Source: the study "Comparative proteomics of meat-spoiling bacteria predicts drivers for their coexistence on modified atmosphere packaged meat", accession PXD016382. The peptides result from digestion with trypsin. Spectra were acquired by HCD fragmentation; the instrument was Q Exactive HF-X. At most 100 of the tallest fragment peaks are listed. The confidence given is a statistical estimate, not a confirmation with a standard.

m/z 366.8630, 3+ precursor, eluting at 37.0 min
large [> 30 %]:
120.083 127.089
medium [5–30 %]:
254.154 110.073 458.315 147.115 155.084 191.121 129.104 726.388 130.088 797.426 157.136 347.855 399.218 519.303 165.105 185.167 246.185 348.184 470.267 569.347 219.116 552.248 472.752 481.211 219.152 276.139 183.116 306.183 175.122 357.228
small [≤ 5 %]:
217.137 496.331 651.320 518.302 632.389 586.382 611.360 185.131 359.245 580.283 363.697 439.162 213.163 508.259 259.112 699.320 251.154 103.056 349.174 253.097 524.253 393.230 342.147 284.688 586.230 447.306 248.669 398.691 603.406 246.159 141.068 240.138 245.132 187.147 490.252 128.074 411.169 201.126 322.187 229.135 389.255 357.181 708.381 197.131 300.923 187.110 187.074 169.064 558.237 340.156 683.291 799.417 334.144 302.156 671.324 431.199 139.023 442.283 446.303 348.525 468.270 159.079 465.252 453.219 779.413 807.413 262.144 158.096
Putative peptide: GPFADDHLVK [99%]
Modified residues: none
Chemical formula: C50H75N13O15
Calculated mass: 1097.5506 Da
Backbone bonds with an ion: 8 of 9
Protein: Small ribosomal subunit protein uS19 (rpsS, A0A1D2LH67)
Taxon: Brochothrix thermosphacta
Measured neutral mass: 1097.567 Da
Fragment annotation:
147.115	y1
246.185	y2
496.331	y4
248.669	y4++
611.360	y5
306.183	y5++
726.388	y6
363.697	y6++
797.426	y7
399.218	y7++
472.752	y8++
347.855	y9+++
155.084	b2
302.156	b3
129.104	y1-H2O
130.088	y1-NH3
708.381	y6-H2O
779.413	y7-H2O
127.089	a2
159.079	AD-CO internal
185.167	LV-CO internal
187.074	AD internal
191.121	FA-CO internal
213.163	LV internal
217.137	PF-CO internal
219.116	FA internal
245.132	PF internal
251.154	HL internal
253.097	DH internal
334.144	FAD internal
431.199	PFAD internal
439.162	ADDH internal
465.252	DHLV internal
481.211	DDHL internal
683.291	PFADDH internal
110.073	imm H
120.083	imm F